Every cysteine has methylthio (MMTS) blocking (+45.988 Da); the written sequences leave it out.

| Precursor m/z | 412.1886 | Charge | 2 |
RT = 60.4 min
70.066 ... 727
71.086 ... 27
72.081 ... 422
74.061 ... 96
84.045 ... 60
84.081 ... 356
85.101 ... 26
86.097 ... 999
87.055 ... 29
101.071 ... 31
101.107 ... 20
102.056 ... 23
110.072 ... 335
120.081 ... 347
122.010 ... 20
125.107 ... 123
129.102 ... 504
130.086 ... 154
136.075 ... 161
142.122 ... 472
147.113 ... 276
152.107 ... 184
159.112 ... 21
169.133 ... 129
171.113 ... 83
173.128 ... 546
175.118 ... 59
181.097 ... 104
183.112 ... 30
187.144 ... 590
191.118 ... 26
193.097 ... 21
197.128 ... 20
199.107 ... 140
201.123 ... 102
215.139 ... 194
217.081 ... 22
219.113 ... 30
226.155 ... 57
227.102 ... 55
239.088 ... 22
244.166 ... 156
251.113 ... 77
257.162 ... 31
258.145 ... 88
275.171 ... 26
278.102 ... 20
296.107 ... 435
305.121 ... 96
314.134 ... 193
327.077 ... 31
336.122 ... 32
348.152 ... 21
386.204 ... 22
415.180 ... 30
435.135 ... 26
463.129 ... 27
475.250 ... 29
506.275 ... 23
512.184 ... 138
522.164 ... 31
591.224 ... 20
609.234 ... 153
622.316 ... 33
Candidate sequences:
#1 TLPECSK - likely
Observed mass: 822.363 Da
Assigned peaks:
- 70.066: immonium P
- 74.061: a1
- 84.045: immonium E-18
- 84.081: immonium K-17
- 86.097: immonium L/I
- 101.107: immonium K
- 102.056: immonium E
- 129.102: y1-18
- 130.086: y1-17
- 147.113: y1
- 187.144: a2
- 197.128: b2-18
- 215.139: b2
- 305.121: y5(2+)
- 463.129: int. PECS
- 512.184: y4
- 591.224: y5-18
- 609.234: y5

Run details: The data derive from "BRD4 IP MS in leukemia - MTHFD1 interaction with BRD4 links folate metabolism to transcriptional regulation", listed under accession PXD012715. In terms of species, the sample is from Homo sapiens. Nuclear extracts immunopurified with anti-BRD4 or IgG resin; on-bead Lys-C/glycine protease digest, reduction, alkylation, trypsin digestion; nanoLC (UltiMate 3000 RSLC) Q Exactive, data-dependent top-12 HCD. Recorded for this sample: material: nuclear extract of leukemia cells; treatment: anti-BRD4 pull-down; extract: BRD4 immunopurification, on-bead digest. Enzyme: trypsin. Peptides were fragmented with HCD and the spectra were recorded on Q Exactive.